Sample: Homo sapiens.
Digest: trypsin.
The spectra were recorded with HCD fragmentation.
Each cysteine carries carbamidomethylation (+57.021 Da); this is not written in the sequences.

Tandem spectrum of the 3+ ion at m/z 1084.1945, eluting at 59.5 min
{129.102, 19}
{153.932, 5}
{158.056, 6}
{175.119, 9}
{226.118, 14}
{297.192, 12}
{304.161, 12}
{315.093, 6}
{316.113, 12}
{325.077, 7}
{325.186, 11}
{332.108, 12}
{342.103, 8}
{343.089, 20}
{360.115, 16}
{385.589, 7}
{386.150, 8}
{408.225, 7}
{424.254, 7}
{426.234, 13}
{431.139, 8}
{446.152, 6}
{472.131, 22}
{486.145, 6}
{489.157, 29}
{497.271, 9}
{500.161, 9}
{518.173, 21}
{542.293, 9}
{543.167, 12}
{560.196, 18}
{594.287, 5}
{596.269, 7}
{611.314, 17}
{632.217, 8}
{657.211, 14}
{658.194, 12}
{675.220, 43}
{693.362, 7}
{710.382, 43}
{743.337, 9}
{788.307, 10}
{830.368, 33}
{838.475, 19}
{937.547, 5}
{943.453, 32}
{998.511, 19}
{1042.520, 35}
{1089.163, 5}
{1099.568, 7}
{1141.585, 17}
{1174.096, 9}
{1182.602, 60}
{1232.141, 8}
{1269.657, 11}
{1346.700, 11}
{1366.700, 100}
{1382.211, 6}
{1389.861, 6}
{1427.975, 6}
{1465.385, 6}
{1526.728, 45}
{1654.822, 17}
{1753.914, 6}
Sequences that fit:
1. [Carbamyl]-NSDEADLVPAKEANVKCPQVVISFYEER | 0.99
PTMs: carbamylation on the N-terminus
Bonds covered: 19 of 27
Protein's organism: Homo sapiens
Observed mass: 3249.562 Da
Stretches of unproven order: S2-D3, P9-V15, Y25-E26
What each peak is: 158.056 b1, 175.119 y1, 226.118 int PQ, 297.192 int PAK, 304.161 y2, 316.113 int DEA, 325.186 int PQV, 332.108 int SDE, 342.103 b3-H2O, 343.089 b3-NH3, 360.115 b3, 386.150 int CPQ, 424.254 int PQVV, 426.234 int PAKE, 431.139 int DEAD, 472.131 b4-NH3, 489.157 b4, 497.271 int PAKEA, 543.167 b5-NH3, 560.196 b5, 596.269 y4, 611.314 int PAKEAN, 657.211 b6-H2O, 658.194 b6-NH3, 675.220 b6, 743.337 y5, 788.307 b7, 830.368 y6, 943.453 y7, 1042.520 y8, 1141.585 y9, 1174.096 y20-NH3(2+), 1182.602 y20(2+), 1232.141 y21(2+), 1269.657 y10, 1366.700 y11, 1526.728 y12, 1654.822 y13